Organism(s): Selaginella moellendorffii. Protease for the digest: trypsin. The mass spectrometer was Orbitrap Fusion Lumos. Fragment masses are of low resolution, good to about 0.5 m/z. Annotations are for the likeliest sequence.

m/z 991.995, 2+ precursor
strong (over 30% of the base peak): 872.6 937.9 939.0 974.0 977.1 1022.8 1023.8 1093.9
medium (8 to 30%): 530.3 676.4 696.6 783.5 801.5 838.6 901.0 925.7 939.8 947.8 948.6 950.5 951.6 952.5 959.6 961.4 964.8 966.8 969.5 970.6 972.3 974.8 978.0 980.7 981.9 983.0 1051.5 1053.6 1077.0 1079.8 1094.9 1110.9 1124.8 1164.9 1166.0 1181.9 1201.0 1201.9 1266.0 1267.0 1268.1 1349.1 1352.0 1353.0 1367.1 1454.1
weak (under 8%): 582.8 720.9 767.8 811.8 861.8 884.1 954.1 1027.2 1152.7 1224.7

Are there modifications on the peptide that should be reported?
Yes, specifically acetylation on the N-terminus.

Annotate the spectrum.
530.3 b5; 696.6 y6; 767.8 y7; 801.5 b8-H2O; 838.6 y8; 872.6 b9-H2O; 925.7 y9; 961.4 b10; 1022.8 y10; 1023.8 y10 13C; 1093.9 y11; 1094.9 y11 13C; 1164.9 y12; 1166.0 y12 13C; 1266.0 y13; 1267.0 y13 13C; 1367.1 y14; 1454.1 y15

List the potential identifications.
[+42.0106]-SAEEASTTAAPSAAATVHIR (99%)

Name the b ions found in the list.
b5 and b10.